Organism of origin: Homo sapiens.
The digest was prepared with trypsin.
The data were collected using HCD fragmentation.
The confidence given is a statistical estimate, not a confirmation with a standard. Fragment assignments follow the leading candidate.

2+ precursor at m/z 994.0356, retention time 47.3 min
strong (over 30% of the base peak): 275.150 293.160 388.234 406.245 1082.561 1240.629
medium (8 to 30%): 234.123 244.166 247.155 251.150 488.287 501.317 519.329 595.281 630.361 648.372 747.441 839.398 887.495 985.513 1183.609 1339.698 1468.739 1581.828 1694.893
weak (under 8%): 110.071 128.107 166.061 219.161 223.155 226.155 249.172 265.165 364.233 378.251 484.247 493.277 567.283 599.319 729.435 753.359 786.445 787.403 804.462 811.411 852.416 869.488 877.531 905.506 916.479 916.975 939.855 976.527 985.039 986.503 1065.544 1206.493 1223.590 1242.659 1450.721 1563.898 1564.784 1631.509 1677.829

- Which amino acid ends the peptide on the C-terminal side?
  Lysine (K).

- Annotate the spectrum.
  244.17: y2
488.29: y4
787.40: y7
985.51: y9
1082.56: y10
1183.61: y11
1240.63: y12
1339.70: y13
1468.74: y14
1581.83: y15
1694.89: y16
916.48: y17^2
293.16: b2
406.25: b3
519.33: b4
648.37: b5
747.44: b6
804.46: b7
905.51: b8
226.16: y2-H2O
599.32: y5-NH3
484.25: y9-H2O^2
1065.54: y10-NH3
1223.59: y12-NH3
1450.72: y14-H2O
1564.78: y15-NH3
275.15: b2-H2O
388.23: b3-H2O
501.32: b4-H2O
630.36: b5-H2O
729.44: b6-H2O
786.45: b7-H2O
887.50: b8-H2O
128.11: a1
265.17: a2
378.25: a3
985.04: prec-H2O^2
223.16: int HI-CO
251.15: int HI
364.23: int HII
493.28: int HIIE
595.28: int PPTGNQ
110.07: imm. H
916.98: y17^2 isotope

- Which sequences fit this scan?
  [Acetyl]-LHIIEVGTPPTGNQPFPK
How sure: secure, 99%

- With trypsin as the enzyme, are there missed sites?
  No site was missed.

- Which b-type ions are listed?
  b2, b3, b4, b5, b6, b7 and b8.